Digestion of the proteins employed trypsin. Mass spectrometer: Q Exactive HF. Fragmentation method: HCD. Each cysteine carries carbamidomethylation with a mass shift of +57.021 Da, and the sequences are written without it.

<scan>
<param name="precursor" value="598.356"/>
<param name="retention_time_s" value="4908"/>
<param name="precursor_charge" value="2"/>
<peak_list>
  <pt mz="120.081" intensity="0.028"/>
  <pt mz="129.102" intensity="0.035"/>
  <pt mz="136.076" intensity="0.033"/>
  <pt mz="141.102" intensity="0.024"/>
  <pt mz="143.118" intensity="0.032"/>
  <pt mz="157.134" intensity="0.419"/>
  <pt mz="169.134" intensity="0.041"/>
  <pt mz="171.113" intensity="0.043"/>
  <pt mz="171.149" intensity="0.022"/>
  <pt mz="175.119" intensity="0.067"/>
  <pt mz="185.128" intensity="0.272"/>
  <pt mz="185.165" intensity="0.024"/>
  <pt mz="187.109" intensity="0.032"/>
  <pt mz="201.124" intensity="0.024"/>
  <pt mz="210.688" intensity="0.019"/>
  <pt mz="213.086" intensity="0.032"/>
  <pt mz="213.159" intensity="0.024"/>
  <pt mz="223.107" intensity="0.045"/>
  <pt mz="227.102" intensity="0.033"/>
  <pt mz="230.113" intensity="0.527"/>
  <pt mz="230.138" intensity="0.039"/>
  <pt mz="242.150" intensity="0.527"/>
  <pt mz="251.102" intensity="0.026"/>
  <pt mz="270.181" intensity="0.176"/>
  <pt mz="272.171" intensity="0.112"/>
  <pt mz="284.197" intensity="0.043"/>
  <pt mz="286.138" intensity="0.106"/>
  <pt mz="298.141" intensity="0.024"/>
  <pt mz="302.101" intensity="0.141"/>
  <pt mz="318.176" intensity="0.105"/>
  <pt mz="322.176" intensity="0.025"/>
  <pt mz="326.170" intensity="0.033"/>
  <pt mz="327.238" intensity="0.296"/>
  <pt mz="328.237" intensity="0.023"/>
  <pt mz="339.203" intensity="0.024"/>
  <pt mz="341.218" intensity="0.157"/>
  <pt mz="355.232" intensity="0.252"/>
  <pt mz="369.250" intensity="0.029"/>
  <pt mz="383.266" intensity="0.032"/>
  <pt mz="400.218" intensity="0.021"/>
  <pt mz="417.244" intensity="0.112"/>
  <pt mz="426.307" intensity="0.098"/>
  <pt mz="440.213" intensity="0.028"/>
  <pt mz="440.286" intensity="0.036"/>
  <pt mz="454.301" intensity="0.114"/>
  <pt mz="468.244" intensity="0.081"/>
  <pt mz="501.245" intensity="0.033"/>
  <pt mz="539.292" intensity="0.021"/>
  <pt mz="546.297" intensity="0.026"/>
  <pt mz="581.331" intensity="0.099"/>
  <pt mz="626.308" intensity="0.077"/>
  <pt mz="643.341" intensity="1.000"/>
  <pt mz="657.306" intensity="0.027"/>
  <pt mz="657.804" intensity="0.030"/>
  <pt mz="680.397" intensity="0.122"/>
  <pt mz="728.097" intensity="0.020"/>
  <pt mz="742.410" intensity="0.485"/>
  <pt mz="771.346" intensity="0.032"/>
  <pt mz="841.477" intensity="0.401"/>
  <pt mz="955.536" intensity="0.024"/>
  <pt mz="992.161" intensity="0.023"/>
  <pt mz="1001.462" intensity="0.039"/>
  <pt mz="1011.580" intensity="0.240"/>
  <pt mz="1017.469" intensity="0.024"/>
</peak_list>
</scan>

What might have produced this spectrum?
- ALGLVVPEVNGK - almost certain, 99%

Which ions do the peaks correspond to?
[(643.341, "y6"), (242.150, "b3"), (742.410, "y7"), (157.134, "a2"), (841.477, "y8"), (327.238, "a4"), (185.128, "b2"), (355.232, "b4"), (1011.580, "y10"), (270.181, "internal-GLV"), (454.301, "b5"), (417.244, "y4"), (318.176, "y3"), (426.307, "a5"), (626.308, "y6-NH3"), (284.197, "internal-LGL"), (171.113, "internal-LG"), (129.102, "y1-H2O"), (326.170, "internal-VPE"), (227.102, "internal-PE"), (187.109, "y2-NH3"), (143.118, "internal-LG-CO"), (383.266, "internal-LGLV"), (369.250, "internal-GLVV"), (440.213, "internal-PEVN"), (322.176, "y6 2+"), (185.165, "internal-LV-CO"), (213.159, "internal-LV"), (400.218, "y4-NH3")]

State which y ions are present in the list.
y3, y4, y6, y7, y8 and y10.